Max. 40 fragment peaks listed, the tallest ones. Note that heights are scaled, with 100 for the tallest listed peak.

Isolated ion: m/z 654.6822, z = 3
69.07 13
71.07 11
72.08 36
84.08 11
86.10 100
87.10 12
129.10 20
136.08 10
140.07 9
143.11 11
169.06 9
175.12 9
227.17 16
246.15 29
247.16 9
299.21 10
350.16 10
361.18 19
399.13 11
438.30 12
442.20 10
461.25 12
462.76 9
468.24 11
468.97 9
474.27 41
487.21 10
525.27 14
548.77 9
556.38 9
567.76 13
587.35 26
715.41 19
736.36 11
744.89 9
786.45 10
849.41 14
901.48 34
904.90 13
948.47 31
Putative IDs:
* KYGLASDNVIDAQLIDAR, 99%
Theoretical neutral mass: 1961.0218 Da | Precursor error: +1.5 ppm | Intensity explained: 63% | Cleavages seen: 10 of 17 | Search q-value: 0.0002 | Protein: DA protein (A0A6C0TJ96) | Position in protein: 198-215 | Observed mass: 1961.025 Da | Residues the ladder does not order: K1-N8
Explained peaks:
69.07 13 unassigned
71.07 11 unassigned
72.08 36 immonium V
84.08 11 immonium K-17
86.10 100 immonium L/I
87.10 12 immonium L/I 13C
129.10 20 unassigned
136.08 10 immonium Y
140.07 9 unassigned
143.11 11 unassigned
169.06 9 unassigned
175.12 9 y1
227.17 16 internal-LI
246.15 29 y2
247.16 9 unassigned
299.21 10 unassigned
350.16 10 unassigned
361.18 19 y3
399.13 11 unassigned
438.30 12 unassigned
442.20 10 unassigned
461.25 12 unassigned
462.76 9 unassigned
468.24 11 unassigned
468.97 9 unassigned
474.27 41 y4
487.21 10 unassigned
525.27 14 unassigned
548.77 9 unassigned
556.38 9 unassigned
567.76 13 unassigned
587.35 26 y5
715.41 19 y6
736.36 11 unassigned
744.89 9 b14^2+
786.45 10 y7
849.41 14 b8
901.48 34 y8
904.90 13 unassigned
948.47 31 b9

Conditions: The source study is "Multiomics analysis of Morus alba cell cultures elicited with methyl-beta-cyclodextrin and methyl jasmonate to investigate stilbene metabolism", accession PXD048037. The material is from Morus alba. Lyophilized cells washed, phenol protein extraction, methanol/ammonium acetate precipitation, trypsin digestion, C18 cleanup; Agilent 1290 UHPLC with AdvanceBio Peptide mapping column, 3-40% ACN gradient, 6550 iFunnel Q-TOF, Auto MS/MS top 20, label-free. The proteins had been digested by trypsin. How were the spectra acquired? On 6550 iFunnel Q-TOF LC/MS, using CID.